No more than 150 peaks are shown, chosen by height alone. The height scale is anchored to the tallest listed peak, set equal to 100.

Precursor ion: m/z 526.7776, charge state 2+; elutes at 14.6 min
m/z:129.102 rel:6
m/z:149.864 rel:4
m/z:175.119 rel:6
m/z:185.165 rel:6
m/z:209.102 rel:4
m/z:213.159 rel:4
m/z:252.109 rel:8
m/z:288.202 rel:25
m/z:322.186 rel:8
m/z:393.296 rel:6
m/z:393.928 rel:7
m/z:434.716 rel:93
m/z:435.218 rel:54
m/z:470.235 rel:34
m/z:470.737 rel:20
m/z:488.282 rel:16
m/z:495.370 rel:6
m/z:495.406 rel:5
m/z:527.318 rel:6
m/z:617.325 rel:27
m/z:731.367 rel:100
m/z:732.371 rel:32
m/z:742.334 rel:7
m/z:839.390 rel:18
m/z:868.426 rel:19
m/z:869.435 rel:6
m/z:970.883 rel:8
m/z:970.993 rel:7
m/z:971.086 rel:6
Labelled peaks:
175.12	y1
209.10	AH internal
252.11	HN internal
288.20	y2
322.19	b3
434.72	y7++
435.22	y7++ 13C
470.24	y8++
470.74	y8++ 13C
488.28	y4
617.33	y5
731.37	y6
732.37	y6 13C
868.43	y7
869.44	y7 13C
Ranked matches: {"IAHNEAELR": 0.99}
Molecular formula: C44H73N15O15
Monoisotopic mass: 1051.5411 Da
Error: -0.4 ppm
Explained intensity: 82%
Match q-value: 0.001
Protein: Uncharacterized protein (SS50377_16826, V6LG22)
Position in protein: 267-275
Taxon: Spironucleus salmonicida
Precursor neutral mass: 1051.541 Da

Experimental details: Sample origin: Spironucleus salmonicida. Sample details: extract: native anti-HA co-immunoprecipitation eluate. The proteins underwent trypsin digestion. Instrument for these spectra: Orbitrap Fusion Lumos.